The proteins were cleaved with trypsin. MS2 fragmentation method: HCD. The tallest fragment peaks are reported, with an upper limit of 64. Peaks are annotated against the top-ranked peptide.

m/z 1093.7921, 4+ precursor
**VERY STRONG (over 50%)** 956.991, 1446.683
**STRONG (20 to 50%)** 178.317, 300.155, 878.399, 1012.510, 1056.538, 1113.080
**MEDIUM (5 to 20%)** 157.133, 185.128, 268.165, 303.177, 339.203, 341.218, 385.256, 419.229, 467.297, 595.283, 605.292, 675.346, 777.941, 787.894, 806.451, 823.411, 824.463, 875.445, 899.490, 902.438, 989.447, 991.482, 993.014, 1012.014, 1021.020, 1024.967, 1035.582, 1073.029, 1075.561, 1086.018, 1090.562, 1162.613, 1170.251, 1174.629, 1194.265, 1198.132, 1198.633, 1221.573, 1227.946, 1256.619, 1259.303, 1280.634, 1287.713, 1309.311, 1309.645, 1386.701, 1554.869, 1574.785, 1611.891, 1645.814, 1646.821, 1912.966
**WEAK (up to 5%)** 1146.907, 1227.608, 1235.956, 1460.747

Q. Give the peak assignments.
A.
303.177  y2+ +QR
595.283  y4+ +YE
878.399  y7+ +PAD
991.482  y8+ +L
1221.573  y10+ +TE
1446.683  y12+ +PQ
1574.785  y13+ +K
787.894  y13++
1645.814  y14+ +A
823.411  y14++
1912.966  y17+ +PGI
956.991  y17++
1021.020  y18++ +Q
1056.538  y19++ +A
1113.080  y20++ +L
1162.613  y21++ +V
1198.132  y22++ +A
1170.251  y31+++
1227.608  y33+++ +TA
1256.619  y34+++ +S
1309.311  y36+++ +SA
185.128  b2+ +LA
300.155  b3+ +D
605.292  b6+ +FSA
989.447  b18++
1024.967  b19++ +A
1012.014  y18-H2O++
1012.510  y18-NH3++
157.133  a2+
268.165  int PGI
339.203  int PGIA
467.297  int PGIAK
1198.633  y22++ isotope
1227.946  y33+++ isotope
1309.645  y36+++ isotope
1646.821  y14+ isotope

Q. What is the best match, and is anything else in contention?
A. LADFSASTAAM(+15.99)DLYKDNFAVLAQPGIAKPQTELPADYEQR
Match confidence: very strong, 99%

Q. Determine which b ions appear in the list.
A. b2, b3, b6, b18 and b19.

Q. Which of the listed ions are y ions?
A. y2, y4, y7, y8, y10, y12, y13, y14, y17, y18, y19, y20, y21, y22, y31, y33, y34 and y36.